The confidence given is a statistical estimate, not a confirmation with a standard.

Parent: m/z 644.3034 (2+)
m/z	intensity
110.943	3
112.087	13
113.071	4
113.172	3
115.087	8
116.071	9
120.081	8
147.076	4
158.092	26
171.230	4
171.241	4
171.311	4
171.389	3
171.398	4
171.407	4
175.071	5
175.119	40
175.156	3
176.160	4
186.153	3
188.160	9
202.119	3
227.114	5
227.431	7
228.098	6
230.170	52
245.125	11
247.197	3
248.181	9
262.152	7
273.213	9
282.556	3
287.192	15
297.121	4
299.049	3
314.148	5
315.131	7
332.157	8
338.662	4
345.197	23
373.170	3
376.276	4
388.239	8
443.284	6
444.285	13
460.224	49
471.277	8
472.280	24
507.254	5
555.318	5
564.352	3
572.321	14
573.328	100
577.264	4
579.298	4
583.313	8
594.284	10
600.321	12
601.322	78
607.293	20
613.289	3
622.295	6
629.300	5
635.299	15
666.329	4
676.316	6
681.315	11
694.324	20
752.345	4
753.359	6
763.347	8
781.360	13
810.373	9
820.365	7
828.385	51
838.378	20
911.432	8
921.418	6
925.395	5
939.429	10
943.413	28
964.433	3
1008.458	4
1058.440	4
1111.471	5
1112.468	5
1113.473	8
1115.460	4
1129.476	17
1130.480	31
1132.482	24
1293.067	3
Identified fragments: 175.119 (y1 +R), 262.152 (y2 +S), 507.254 (y5 +GTS), 594.284 (y6 +S), 681.315 (y7 +S), 828.385 (y8 +F), 943.413 (y9 +D), 345.197 (b1 +(tmt)-D), 460.224 (b2 +D), 607.293 (b3 +F), 694.324 (b4 +S), 781.360 (b5 +S), 838.378 (b6 +G), 939.429 (b7 +T), 158.092 (y1-17), 245.125 (y2-17), 332.157 (y3-17), 577.264 (y6-17), 810.373 (y8-18), 925.395 (y9-18), 676.316 (b4-18), 763.347 (b5-18), 820.365 (b6-18), 921.418 (b7-18), 579.298 (a3), 666.329 (a4), 753.359 (a5), 911.432 (a7), 635.299 (parent-18^2), 147.076 (internal SS-28), 175.071 (internal SS), 112.087 (imm R-17), 120.081 (imm F), 230.170 (whole tag)
Top hit: (tmt)-DDFSSGTSSR (near certain)
Calculated monoisotopic mass: 1286.5942 Da; Explained intensity: 47%; Bonds covered: 9 of 9; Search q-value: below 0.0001; Source protein: Glycerol-3-phosphate dehydrogenase, mitochondrial (GPD2, P43304); Protein positions: 101-110; Protein's organism: Homo sapiens; Precursor neutral mass: 1286.592 Da

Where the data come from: Species: Homo sapiens. The sample: strain: HUDEP2; material: cells; mixed conditions: wild type and HBB knockout. Digestion of the proteins employed trypsin. MS2 spectra: HCD, acquired on LTQ Orbitrap.